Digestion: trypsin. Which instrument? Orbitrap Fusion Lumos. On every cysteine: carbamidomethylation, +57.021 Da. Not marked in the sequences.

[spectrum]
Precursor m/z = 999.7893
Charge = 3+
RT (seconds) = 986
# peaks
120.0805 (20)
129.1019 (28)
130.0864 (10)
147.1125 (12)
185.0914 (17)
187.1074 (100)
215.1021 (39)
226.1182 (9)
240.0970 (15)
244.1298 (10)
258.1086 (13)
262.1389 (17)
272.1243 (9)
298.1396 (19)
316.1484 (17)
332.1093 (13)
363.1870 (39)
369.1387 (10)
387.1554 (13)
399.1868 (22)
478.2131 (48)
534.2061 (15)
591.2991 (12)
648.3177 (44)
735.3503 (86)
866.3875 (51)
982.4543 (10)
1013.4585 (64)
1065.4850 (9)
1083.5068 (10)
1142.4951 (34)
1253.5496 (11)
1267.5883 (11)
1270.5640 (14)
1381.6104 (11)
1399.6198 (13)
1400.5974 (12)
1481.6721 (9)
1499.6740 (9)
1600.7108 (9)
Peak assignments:
120.0805	imm F
129.1019	y1-H2O
130.0864	y1-NH3
147.1125	y1
187.1074	a2
215.1021	b2
240.0970	int(EQ-H2O)
244.1298	y2-H2O
258.1086	int(EQ)
262.1389	y2
298.1396	b3-H2O
316.1484	b3
332.1093	int(SED)
363.1870	y3
399.1868	b4-H2O
478.2131	y4
591.2991	y5
648.3177	y6
735.3503	y7
866.3875	y8
1013.4585	y9
1142.4951	y10
1270.5640	y11
1381.6104	b12-NH3
1481.6721	b13-H2O
1499.6740	b13
Proposed sequence: DVTTSEDFFDKLTVEQEFMSGIDTDK
Probability: 99%
Not ruled out: none
PTMs: none
Formula: C130H197N29O50S
Theoretical neutral mass: 2996.3485 Da
Share of listed intensity explained: 83%
Cleavages seen: 14 of 25
Order not shown by the fragments: D1-V2, T4-T13, V14-E15